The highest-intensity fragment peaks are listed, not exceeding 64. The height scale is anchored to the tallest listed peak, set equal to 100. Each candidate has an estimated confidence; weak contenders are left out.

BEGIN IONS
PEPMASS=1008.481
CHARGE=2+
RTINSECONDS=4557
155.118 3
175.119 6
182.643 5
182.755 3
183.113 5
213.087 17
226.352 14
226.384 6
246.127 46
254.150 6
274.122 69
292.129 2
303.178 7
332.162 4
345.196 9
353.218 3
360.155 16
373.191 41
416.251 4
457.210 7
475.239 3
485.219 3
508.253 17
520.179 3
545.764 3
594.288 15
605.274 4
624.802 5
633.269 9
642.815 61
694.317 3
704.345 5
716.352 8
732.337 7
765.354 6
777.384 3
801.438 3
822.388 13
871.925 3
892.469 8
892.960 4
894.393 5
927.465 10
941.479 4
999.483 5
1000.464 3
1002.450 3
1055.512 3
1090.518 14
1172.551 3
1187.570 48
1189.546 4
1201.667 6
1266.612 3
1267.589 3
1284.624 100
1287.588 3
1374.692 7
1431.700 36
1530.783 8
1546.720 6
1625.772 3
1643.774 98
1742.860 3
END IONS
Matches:
1. C(cam)LVPDFPPPVEAADFGER	99%
PTMs: carbamidomethylation on C1 | Monoisotopic mass: 2014.9459 Da | Share of listed intensity explained: 81% | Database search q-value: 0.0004 | From protein: Protein phosphatase 1 regulatory subunit 3D (PPP1R3D, O95685) | Position in protein: 154-171 | Species: Homo sapiens | Neutral mass: 2014.947 Da | Residues whose order the peaks leave open: C1-L2, P9-V10, A13-D14, F15-E17
Peak assignments:
y(1)	175.119
internal PD	213.087
a(2)	246.127
b(2)	274.122
a(3)	345.196
internal PDF	360.155
b(3)	373.191
internal PDFP	457.210
y(4)	508.253
y(10)^2+	545.764
y(11)^2+	594.288
y(5)-H2O	605.274
y(12)^2+	642.815
y(6)	694.317
a(6)	704.345
y(13)^2+	716.352
b(6)	732.337
y(7)	765.354
y(15)^2+	822.388
y(16)^2+	871.925
y(8)	894.393
prec-H2O^2+	999.483
y(10)	1090.518
y(11)	1187.570
y(12)-H2O	1266.612
y(12)-NH3	1267.589
y(12)	1284.624
y(13)	1431.700
y(14)	1546.720
y(15)-H2O	1625.772
y(15)	1643.774

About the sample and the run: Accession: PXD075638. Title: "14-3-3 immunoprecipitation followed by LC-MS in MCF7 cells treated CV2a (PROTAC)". In terms of species, the sample is from Homo sapiens. Recorded for this sample: strain: MCF7; material: cells; extract: pan-14-3-3 immunoprecipitation. Proteins were cut into peptides with trypsin. Instrument = Orbitrap Exploris 480; fragmentation = HCD.